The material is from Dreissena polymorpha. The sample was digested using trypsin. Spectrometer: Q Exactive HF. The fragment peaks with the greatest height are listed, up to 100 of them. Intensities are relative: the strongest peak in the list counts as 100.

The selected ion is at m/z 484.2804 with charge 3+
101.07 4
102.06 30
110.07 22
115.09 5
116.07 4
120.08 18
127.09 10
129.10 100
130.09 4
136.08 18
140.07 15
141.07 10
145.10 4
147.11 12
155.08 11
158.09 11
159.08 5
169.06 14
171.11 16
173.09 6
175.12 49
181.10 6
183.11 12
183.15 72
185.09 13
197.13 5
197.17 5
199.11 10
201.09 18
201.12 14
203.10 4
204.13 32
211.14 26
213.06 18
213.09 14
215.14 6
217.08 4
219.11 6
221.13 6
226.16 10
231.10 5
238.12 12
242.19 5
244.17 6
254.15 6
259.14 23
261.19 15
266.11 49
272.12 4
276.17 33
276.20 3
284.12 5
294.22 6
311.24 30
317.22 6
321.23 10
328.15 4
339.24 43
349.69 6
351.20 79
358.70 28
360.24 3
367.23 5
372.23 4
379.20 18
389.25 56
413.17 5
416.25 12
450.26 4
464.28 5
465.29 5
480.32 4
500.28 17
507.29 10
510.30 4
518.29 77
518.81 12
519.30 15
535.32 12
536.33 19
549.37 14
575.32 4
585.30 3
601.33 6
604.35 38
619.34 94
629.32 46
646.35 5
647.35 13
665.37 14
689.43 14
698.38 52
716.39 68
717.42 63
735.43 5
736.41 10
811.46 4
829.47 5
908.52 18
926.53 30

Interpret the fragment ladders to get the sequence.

With a charge of 3+, the precursor at m/z 484.2804 amounts to 1449.819 Da as a neutral molecule.

The y ladder begins at 19.018 (water plus a proton) and is read from the C-terminus:
y1 175.12: +156.10 = R
y2 276.17: +101.05 = T
y3 389.25: +113.08 = L/I
y4 518.29: +129.04 = E
y5 619.34: +101.05 = T
y6 716.39: +97.05 = P
y7 829.47: +113.08 = L/I
y8 926.53: +97.06 = P
Delta (MH+ - last y): 524.30 = residues left unassigned

Putting the steps together: (524.30 Da)PLPTELTR. This is not a full sequence. L is written for L/I.

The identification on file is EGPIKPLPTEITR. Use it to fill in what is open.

The gap of 524.30 is EGPIK, calculated 524.296.
The whole peptide comes to 1449.819 Da, against 1449.819 measured.

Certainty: 0.99
Peak assignments: 102.06 a1, 127.09 internal GP-CO, 155.08 internal GP, 158.09 y1-NH3, 159.08 a2, 169.06 b2-H2O, 171.11 internal PT-CO, 175.12 y1, 181.10 internal PT-H2O, 183.15 internal PI-CO, 197.13 internal IT-H2O, 199.11 internal PT, 203.10 internal TE-CO, 211.14 internal PI, 213.09 internal TE-H2O, 215.14 internal IT, 226.16 internal KP, 231.10 internal TE, 242.19 internal IK, 254.15 b5-H2O++, 259.14 y2-NH3, 266.11 b3-H2O, 276.17 y2, 284.12 b3, 328.15 internal PTE, 339.24 internal PIK, 349.69 y6-H2O++, 358.70 y6++, 372.23 y3-NH3, 379.20 b4-H2O, 389.25 y3, 500.28 y4-H2O, 507.29 b5-H2O, 518.29 y4, 518.81 y9-H2O++, 519.30 y9-NH3++, 549.37 internal PIKPL, 601.33 y5-H2O, 604.35 b6-H2O, 619.34 y5, 698.38 y6-H2O, 716.39 y6, 811.46 y7-H2O, 829.47 y7, 908.52 y8-H2O, 926.53 y8